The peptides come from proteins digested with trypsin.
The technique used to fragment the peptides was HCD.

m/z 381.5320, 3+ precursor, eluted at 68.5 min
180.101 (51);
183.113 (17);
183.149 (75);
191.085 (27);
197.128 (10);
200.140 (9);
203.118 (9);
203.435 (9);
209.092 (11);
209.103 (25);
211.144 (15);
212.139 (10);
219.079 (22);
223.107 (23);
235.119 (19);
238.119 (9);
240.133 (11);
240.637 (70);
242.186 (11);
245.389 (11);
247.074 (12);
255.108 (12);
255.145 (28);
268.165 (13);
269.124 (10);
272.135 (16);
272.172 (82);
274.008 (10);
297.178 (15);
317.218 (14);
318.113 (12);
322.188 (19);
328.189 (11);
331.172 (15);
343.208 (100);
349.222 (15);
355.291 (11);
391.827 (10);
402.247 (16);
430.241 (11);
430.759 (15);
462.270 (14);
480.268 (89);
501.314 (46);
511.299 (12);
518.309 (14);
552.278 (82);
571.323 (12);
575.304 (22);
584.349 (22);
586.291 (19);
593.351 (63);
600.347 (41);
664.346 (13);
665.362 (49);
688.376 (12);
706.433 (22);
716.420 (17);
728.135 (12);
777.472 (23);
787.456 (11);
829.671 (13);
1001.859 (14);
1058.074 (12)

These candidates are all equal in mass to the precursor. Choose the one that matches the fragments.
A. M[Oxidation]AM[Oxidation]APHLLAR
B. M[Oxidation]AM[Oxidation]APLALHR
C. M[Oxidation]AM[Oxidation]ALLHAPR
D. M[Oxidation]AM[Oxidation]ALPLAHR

M[Oxidation]AM[Oxidation]ALLHAPR, listed as C. Matching b and y ions: 3 for A, 3 for B, 9 for C and 5 for D.

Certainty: confident
What each peak is:
191.085: a2
219.079: b2
240.637: y4 2+
255.145: y2-NH3
272.172: y2
297.178: y5 2+
322.188: internal LHA
343.208: y3
480.268: y4
593.351: y5
706.433: y6
777.472: y7